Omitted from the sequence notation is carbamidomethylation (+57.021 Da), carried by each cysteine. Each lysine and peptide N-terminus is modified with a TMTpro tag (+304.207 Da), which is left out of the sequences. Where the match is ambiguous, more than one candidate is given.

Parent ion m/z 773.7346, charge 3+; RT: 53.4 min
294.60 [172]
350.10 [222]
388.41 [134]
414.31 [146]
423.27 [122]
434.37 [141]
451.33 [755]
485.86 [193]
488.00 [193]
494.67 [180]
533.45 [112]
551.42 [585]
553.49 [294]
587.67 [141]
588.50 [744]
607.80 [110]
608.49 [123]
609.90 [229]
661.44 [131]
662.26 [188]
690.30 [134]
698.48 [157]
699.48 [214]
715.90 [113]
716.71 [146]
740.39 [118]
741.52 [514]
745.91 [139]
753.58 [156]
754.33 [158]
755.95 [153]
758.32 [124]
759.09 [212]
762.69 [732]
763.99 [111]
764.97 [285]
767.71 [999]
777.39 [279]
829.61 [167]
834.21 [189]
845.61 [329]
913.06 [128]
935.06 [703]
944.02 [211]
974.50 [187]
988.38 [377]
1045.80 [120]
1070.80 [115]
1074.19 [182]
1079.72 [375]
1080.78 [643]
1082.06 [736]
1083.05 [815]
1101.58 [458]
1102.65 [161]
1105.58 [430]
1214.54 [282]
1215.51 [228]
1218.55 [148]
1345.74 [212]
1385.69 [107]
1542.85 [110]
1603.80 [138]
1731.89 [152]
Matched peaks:
precursor-18(3+)	767.71
y(1)	451.33
y(2)	588.50
b(14)(2+)	935.06
b(8)(2+)	551.42
b(8)	1101.58
y(6)	1105.58
b(7)	988.38
y(4)	845.61
y(6)(2+) or y(12)(3+)	553.49
b(9)	1214.54
b(4)	777.39
y(7)(2+)	609.90
b(9)+i	1215.51
y(3)-17	699.48
b(10)	1345.74
y(5)(2+)	488.00
b(7)-18(2+)	485.86
b(3)	662.26
y(5)	974.50
b(7)(2+)	494.67
y(12)(2+)	829.61
b(8)+i	1102.65
y(3)-18	698.48
b(13)	1731.89
y(7)	1218.55
y(1)-17	434.37
b(12)	1603.80
y(4)(2+)	423.27
b(2)	533.45
y(11)	1542.85
b(9)(2+)	607.80
Candidate: NNEDGPGLIMEEQHK - very strong
PTMs: only the fixed ones
Formula: C86[13C]14H161N23[15N]4O33S
Monoisotopic mass: 2318.1822 Da
Precursor mass error: -0.1 ppm
Intensity explained: 55%
Observed mass: 2318.182 Da

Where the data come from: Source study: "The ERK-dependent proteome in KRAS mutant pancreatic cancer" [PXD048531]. The sample originates from Homo sapiens. Sample details: material: cultured cells; health: pancreatic ductal adenocarcinoma (KRAS mutant); extract: total peptides (global proteome); multiplexed conditions: SCH772984 1 uM vs vehicle (DMSO), 1 h and 24 h; fraction: 8. The proteins underwent trypsin digestion. Mass spectrometer Orbitrap Fusion Lumos, fragmentation CID. Fragments were measured at unit resolution, so match them within 0.5 m/z.